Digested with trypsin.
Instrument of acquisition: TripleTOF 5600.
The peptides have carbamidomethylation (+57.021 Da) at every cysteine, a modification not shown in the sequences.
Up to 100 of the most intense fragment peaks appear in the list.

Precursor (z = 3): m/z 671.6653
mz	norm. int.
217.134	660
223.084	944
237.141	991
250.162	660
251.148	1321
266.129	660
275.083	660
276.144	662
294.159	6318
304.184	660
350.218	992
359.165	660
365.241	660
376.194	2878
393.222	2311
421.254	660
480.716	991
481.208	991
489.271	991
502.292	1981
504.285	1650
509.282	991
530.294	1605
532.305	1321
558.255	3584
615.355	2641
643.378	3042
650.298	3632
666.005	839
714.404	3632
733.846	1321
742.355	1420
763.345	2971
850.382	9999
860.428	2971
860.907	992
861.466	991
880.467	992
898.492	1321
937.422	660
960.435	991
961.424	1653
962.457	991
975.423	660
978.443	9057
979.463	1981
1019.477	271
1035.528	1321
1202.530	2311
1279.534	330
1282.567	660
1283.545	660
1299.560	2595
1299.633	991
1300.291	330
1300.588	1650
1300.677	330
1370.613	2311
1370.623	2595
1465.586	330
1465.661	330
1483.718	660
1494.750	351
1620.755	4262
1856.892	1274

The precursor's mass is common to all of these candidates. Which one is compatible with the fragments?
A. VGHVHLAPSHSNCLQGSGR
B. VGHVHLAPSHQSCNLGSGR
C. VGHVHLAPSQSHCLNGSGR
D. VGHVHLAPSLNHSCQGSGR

The peptide is VGHVHLAPSHQSCNLGSGR (B). Count of matched b and y ions: 18 for A, 21 for B, 17 for C and 16 for D.

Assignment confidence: 99%
Fragment ions:
376.194 → y4
489.271 → y5
763.345 → y7
850.382 → y8
978.443 → y9
558.255 → y10++
1202.530 → y11
1299.560 → y12
650.298 → y12++
1370.623 → y13
1483.718 → y14
742.355 → y14++
1620.755 → y15
860.428 → y16++
1856.892 → y17
294.159 → b3
393.222 → b4
643.378 → b6
714.404 → b7
898.492 → b9
1035.528 → b10
359.165 → y4-NH3
960.435 → y9-H2O
961.424 → y9-NH3
480.716 → y9-H2O++
481.208 → y9-NH3++
1282.567 → y12-NH3
733.846 → y14-NH3++
276.144 → b3-H2O
880.467 → b9-H2O
509.282 → b10-H2O++
251.148 → internal HL
275.083 → internal CN
350.218 → internal VHL
421.254 → internal VHLA